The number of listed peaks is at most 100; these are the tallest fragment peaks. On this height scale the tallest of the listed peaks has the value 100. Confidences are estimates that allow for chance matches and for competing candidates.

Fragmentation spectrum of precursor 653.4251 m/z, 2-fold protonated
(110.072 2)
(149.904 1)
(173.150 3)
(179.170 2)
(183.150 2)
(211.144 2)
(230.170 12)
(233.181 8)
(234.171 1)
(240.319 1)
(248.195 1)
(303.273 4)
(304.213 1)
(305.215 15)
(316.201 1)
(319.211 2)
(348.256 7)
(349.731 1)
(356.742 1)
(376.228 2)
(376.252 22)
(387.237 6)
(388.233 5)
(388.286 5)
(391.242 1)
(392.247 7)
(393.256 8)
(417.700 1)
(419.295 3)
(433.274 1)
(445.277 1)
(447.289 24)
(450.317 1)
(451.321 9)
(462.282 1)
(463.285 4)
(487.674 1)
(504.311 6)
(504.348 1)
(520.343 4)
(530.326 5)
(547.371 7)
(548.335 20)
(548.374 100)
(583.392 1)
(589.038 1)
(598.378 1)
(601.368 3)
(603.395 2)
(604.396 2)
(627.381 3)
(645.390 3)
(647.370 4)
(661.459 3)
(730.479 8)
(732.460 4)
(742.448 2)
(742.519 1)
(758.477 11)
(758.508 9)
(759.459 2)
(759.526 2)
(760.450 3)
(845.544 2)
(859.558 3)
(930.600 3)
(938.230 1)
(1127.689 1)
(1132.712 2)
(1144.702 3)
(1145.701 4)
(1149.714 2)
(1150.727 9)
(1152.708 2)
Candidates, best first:
1) [TMTpro]-AATPLPK[TMTpro] - 85%
2) [TMTpro]-AATPIPK[TMTpro] - 15%
The I/L forms fit the peaks equally well.
Calculated mass: 1304.8313 Da; Mass error: +3.3 ppm; Intensity explained: 63%; Cleavages seen: 6 of 6; Observed mass: 1304.836 Da; Order taken from the database: none
Matched peaks for the first candidate: internal PL-CO = 183.15 | internal PL = 211.14 | whole tag = 305.22 | a(1) = 348.26 | b(1) = 376.25 | a(2) = 419.30 | b(2) = 447.29 | y(1) = 451.32 | a(3) = 520.34 | b(3)-H2O = 530.33 | b(3) = 548.34 | y(2) = 548.37 | b(4)-H2O = 627.38 | b(4) = 645.39 | y(3) = 661.46 | a(5) = 730.48 | b(5) = 758.48 | y(4) = 758.51 | y(5) = 859.56 | y(6) = 930.60

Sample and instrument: Organism(s): Homo sapiens. Conditions of this sample: material: cells; health: childhood B cell precursor acute lymphoblastic leukemia; extract: soluble protein after heat treatment; fraction: 57. The protease here was trypsin. Instrument and fragmentation method: Q Exactive HF, HCD.